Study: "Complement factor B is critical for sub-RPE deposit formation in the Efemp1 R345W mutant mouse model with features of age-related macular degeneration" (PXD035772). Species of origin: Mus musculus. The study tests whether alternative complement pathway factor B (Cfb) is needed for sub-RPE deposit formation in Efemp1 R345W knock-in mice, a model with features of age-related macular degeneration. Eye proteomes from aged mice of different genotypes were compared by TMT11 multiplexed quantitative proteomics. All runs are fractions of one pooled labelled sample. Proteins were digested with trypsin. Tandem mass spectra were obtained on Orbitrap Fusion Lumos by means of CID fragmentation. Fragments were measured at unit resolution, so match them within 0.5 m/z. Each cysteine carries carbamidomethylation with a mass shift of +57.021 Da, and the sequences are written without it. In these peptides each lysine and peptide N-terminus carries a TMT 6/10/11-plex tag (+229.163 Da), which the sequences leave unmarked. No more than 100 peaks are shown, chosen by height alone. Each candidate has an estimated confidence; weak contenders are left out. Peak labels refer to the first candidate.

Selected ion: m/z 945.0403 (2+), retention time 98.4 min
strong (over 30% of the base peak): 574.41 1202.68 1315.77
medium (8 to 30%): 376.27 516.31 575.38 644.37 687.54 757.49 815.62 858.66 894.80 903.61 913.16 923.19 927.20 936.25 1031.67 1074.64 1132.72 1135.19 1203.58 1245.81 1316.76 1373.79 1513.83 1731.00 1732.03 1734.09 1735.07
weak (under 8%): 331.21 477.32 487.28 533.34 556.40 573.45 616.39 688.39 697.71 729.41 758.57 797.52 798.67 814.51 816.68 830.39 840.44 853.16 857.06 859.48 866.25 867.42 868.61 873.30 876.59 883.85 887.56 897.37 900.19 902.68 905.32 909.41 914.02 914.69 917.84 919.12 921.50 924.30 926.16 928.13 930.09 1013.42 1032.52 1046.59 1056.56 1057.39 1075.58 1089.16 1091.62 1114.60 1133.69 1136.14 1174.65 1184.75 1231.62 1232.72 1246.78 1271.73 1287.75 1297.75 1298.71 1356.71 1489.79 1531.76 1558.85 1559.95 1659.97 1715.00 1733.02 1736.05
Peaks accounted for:
y1 +K	376.27
y2 +T	477.32
y3 +P	574.41
y4 +L	687.54
y5 +Q	815.62
y7 +SE	1031.67
y8 +T	1132.72
y9 +L	1245.81
y10 +Q	1373.79
y12 +GQ	1558.85
b1 +T	331.21
b3 +GQ	516.31
b4 +Q	644.37
b5 +L	757.49
b6 +T	858.66
b8 +SE	1074.64
b9 +Q	1202.68
b10 +L	1315.77
b12 +PT	1513.83
y3-H2O	556.40
y5-H2O	797.52
y8-H2O	1114.60
b6-H2O	840.44
b8-H2O	1056.56
b9-H2O	1184.75
b10-H2O	1297.75
a4	616.39
a5	729.41
a8	1046.59
a9	1174.65
a10	1287.75
parent-H2O^2	936.25
y3 13C	575.38
y4 13C	688.39
b5 13C	758.57
y5 13C	816.68
b6 13C	859.48
y7 13C	1032.52
b8-H2O 13C	1057.39
b8 13C	1075.58
y8 13C	1133.69
b9 13C	1203.58
y9 13C	1246.78
b10 13C	1316.76
y12 13C	1559.95
Proposed peptide: TGQQLTSEQLPTK
Est. probability: 99%
PTMs: only the fixed ones | Calculated monoisotopic mass: 1888.0671 Da | Precursor mass error: -0.6 ppm | Intensity explained: 66% | Cleavages seen: 10 of 12 | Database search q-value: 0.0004 | Source protein: ABI family member 3 binding protein (Abi3bp, A0A338P6S8) | Protein positions: 1586-1598 | Taxon: Mus musculus | Observed mass: 1888.066 Da | Order taken from the database: G2-Q3, S7-E8